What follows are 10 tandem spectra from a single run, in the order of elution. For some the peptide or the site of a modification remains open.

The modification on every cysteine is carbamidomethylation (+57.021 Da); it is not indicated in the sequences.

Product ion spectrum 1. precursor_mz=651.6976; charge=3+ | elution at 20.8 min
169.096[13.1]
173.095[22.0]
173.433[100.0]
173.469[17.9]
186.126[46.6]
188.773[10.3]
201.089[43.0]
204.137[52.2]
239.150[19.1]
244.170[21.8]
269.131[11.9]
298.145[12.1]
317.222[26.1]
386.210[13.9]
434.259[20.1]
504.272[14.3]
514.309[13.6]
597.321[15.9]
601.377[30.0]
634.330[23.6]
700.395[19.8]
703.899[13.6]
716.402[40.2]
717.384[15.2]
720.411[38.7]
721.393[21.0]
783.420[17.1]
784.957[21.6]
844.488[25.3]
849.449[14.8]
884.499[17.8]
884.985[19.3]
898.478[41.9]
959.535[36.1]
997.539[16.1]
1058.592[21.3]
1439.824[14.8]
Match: GKAEKPGNIVDKN(deam)GNILGK
Estimated probability: 0.90
Ion assignments: 204.137 y2, 186.126 b2, 716.402 y7, 720.411 y14++, 959.535 y9, 601.377 y6, 317.222 y3, 844.488 y8, 1058.592 y10, 239.150 b3-H2O, 884.499 y17++, 1439.824 y14, 386.210 b4, 514.309 b5, 169.096 b2-NH3

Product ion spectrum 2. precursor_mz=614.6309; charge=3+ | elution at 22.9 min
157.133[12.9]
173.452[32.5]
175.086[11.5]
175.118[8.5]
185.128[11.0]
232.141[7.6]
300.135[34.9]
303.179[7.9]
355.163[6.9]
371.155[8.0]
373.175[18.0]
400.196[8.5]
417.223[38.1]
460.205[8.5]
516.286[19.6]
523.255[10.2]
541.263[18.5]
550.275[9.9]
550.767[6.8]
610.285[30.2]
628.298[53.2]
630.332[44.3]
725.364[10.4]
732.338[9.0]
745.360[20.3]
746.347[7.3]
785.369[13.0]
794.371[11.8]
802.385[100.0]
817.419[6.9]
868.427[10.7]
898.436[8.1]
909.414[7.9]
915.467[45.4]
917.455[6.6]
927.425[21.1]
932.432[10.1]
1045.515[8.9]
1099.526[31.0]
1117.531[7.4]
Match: KEDPASPW(ox)LGDNVNAGR
Estimated probability: 0.70
Ion assignments: 802.385 y8, 628.298 b6, 915.467 y9, 630.332 y6, 417.223 y4, 300.135 int(PW(ox)), 1099.526 y10-H2O, 610.285 b6-H2O, 927.425 b8, 745.360 y7, 516.286 y5, 541.263 b5, 373.175 b3, 785.369 y8-NH3, 523.255 b5-H2O, 550.275 y10-H2O++, 400.196 y4-NH3, 175.118 y1, 898.436 y9-NH3, 371.155 int(DPAS), 303.179 y3, 909.414 b8-H2O, 232.141 y2, 1117.531 y10, 355.163 b3-H2O, 550.767 y10-NH3++

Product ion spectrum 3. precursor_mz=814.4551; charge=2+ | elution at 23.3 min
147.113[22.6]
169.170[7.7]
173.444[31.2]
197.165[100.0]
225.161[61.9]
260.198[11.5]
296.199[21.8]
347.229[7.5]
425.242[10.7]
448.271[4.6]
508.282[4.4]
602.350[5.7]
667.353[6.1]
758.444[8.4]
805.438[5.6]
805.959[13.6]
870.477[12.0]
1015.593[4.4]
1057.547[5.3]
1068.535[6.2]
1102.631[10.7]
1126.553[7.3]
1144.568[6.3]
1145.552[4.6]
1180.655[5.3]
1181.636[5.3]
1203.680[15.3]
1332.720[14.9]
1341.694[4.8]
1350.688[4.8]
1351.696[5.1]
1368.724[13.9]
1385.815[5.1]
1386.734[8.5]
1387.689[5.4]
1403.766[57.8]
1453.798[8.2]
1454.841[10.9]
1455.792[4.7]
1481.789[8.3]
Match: (+26)-VVAETSTRPVNTSIK
Estimated probability: 0.75
Ion assignments: 197.165 a2, 225.161 b2, 1403.766 y13, 147.113 y1, 296.199 b3, 1203.680 y11, 1332.720 y12, 1368.724 b13, 805.959 precursor-NH3++, 870.477 b8, 260.198 y2, 425.242 b4, 1102.631 y10, 1386.734 y13-NH3, 758.444 y7, 1481.789 b14, 347.229 y3, 602.350 y11++, 805.438 precursor-H2O++, 1180.655 b11, 1351.696 b13-NH3, 1350.688 b13-H2O, 448.271 y4, 1015.593 y9, 508.282 b5-H2O

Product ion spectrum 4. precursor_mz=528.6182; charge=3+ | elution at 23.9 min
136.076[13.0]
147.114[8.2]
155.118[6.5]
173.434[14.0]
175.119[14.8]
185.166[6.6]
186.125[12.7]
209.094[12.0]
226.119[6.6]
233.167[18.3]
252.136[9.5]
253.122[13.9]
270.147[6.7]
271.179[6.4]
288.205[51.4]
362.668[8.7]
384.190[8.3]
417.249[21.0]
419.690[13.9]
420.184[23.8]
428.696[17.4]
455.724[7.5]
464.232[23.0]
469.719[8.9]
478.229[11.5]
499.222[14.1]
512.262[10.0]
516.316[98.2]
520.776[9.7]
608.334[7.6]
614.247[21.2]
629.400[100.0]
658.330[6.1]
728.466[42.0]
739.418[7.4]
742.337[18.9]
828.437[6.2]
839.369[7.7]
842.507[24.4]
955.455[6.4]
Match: (+26)-DKNDDKNVIVEIR
Estimated probability: 0.90
Ion assignments: 629.400 y5, 516.316 y4, 288.205 y2, 728.466 y6, 842.507 y7, 420.184 b7-NH3++, 614.247 b5, 417.249 y3, 742.337 b6, 428.696 b7++, 175.119 y1, 499.222 b4, 419.690 b7-H2O++, 253.122 b2-NH3, 478.229 b8++, 252.136 b2-H2O, 469.719 b8-NH3++, 362.668 b6-H2O++, 384.190 b3, 839.369 b7-NH3, 270.147 b2, 955.455 b8, 271.179 y2-NH3

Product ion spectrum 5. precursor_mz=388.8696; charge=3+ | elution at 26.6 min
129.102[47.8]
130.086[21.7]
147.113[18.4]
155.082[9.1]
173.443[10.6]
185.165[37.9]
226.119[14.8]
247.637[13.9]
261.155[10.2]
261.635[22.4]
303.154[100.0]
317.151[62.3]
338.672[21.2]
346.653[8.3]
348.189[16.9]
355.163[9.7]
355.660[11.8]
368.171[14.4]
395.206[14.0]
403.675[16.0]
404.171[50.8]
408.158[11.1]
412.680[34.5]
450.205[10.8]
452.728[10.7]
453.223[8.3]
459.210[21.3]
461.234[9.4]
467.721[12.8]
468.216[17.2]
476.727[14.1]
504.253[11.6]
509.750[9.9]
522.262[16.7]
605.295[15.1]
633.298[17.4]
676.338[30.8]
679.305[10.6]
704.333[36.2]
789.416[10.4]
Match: VLPGVEAISNK plus a calcium ion in place of two protons (+37.947 Da), site not determined
Estimated probability: 0.90
Ion assignments: 129.102 y1-H2O, 185.165 a2, 704.333 b7, 676.338 a7, 130.086 y1-NH3, 147.113 y1, 633.298 b6, 468.216 y9-NH3++, 348.189 y3, 605.295 a6, 476.727 y9++, 467.721 y9-H2O++, 261.155 y2

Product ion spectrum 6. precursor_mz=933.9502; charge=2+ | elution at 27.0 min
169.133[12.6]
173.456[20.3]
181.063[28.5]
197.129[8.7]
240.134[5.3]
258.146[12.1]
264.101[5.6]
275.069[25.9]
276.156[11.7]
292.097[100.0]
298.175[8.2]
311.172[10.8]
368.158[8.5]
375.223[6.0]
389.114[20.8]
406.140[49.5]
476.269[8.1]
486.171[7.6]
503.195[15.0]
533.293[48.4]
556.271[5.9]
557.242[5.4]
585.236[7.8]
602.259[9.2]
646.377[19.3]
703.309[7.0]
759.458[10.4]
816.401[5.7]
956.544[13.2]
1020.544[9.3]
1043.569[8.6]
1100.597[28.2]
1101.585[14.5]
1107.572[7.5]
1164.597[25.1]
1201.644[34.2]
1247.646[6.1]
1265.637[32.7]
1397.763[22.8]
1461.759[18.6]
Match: M(diox)QNPVTGSGGM(ox)LIGTVEK
Estimated probability: 0.90
Ion assignments: 292.097 b2, 406.140 b3, 533.293 y5, 1201.644 y13-CH4SO, 1265.637 y13, 1100.597 y12-CH4SO, 275.069 b2-NH3, 1164.597 y12, 1397.763 y15-CH4SO, 389.114 b3-NH3, 646.377 y6, 1461.759 y15, 503.195 b4, 956.544 y10-CH4SO, 169.133 int(PV-CO), 258.146 y2-H2O, 276.156 y2, 311.172 int(NPV), 759.458 y7, 1020.544 y10, 602.259 b5, 197.129 int(PV), 1043.569 y11-CH4SO, 298.175 int(PVT), 476.269 y4, 585.236 b5-NH3, 486.171 b4-NH3, 1107.572 y11, 703.309 b6, 1247.646 y13-H2O, 375.223 y3, 264.101 a2

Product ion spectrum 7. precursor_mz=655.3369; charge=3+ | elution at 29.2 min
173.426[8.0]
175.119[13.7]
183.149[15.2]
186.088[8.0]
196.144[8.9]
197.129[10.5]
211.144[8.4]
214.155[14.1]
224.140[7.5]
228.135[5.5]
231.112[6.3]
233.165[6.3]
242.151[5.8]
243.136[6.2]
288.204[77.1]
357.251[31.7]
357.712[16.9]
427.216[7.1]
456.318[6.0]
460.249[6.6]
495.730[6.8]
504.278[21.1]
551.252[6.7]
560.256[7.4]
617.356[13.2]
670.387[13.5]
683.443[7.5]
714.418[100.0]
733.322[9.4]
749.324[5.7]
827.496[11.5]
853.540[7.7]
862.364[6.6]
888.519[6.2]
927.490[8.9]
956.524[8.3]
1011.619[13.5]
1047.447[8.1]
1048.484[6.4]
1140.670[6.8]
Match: QLLEQDEKELPITDLR with an aluminium ion in place of three protons (+23.958 Da); the site is not settled
Estimated probability: 0.90
Ion assignments: 714.418 y6, 288.204 y2, 504.278 y4, 357.712 y6++, 183.149 int(LP-CO), 214.155 a2, 175.119 y1, 617.356 y5, 827.496 y7, 733.322 b6-H2O, 211.144 int(LP), 956.524 y8, 224.140 b2-H2O, 560.256 b9-H2O++, 427.216 int(PITD), 495.730 b8-H2O++, 862.364 b7-H2O, 243.136 int(EL), 242.151 b2

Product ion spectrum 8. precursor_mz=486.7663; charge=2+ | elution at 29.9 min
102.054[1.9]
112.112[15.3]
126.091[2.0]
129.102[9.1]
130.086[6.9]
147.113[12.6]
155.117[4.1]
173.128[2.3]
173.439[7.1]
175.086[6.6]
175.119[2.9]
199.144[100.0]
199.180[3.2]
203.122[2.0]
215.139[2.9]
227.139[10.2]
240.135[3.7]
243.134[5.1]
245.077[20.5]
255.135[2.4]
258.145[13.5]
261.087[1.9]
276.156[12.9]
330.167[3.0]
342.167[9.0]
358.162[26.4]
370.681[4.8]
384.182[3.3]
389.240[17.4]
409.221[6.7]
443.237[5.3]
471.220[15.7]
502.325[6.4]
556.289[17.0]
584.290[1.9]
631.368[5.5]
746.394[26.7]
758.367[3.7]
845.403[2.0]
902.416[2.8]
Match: (+26)-SLDEILEK
Estimated probability: 0.85
Ion assignments: 199.144 a2, 746.394 y6, 358.162 int(LDE), 245.077 int(DE), 389.240 y3, 258.145 y2-H2O, 276.156 y2, 147.113 y1, 227.139 b2, 129.102 y1-H2O, 342.167 b3, 130.086 y1-NH3, 502.325 y4, 631.368 y5, 243.134 int(EI), 215.139 int(EI-CO), 102.054 immonium E, 584.290 b5

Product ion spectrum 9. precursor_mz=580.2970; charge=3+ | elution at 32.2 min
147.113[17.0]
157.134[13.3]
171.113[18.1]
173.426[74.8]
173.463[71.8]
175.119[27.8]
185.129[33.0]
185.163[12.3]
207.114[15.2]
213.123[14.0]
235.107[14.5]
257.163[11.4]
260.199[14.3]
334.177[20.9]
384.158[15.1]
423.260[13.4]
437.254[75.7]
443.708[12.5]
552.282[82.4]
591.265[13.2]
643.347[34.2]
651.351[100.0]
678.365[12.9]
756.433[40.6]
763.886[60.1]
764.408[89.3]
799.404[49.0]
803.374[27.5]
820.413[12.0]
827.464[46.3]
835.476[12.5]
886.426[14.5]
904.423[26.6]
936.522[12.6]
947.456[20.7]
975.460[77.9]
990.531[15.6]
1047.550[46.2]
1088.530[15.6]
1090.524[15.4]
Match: (ac)-VAGDRFDTAIVDYVR
Estimated probability: 0.75
Ion assignments: 651.351 y5, 552.282 y4, 975.460 b9, 437.254 y3, 763.886 y13++, 799.404 y14++, 185.129 a2, 175.119 y1, 803.374 b7, 904.423 b8, 213.123 b2, 936.522 y8, 443.708 b8-H2O++, 835.476 y7, 257.163 y2-NH3

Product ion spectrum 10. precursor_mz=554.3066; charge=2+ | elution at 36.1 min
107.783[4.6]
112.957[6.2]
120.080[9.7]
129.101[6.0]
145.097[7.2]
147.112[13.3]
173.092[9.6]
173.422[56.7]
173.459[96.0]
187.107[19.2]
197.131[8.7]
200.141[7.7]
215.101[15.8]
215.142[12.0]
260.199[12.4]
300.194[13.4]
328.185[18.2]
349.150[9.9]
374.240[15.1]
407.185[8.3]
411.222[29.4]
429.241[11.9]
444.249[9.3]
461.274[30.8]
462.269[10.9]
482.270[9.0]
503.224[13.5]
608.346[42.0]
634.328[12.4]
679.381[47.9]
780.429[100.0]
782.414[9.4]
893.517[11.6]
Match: (fo)-SVITAFSNIK
Estimated probability: 0.85
Ion assignments: 780.429 y7, 679.381 y6, 608.346 y5, 461.274 y4, 411.222 b4-H2O, 187.107 a2, 328.185 b3, 215.101 b2, 374.240 y3, 300.194 a3, 147.112 y1, 260.199 y2, 215.142 int(IT), 429.241 b4, 893.517 y8, 349.150 int(FSN), 120.080 immonium F, 173.092 int(TA), 444.249 y4-NH3, 482.270 b5-H2O, 197.131 int(IT-H2O), 145.097 int(TA-CO)

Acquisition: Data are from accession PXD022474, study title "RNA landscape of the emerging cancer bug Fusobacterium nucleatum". The sample derives from Fusobacterium nucleatum subsp. nucleatum ATCC 23726. Conditions of this sample: strain: ATCC 23726. Protein cleavage by trypsin. Fragmentation was carried out by HCD, with Orbitrap Fusion as the instrument.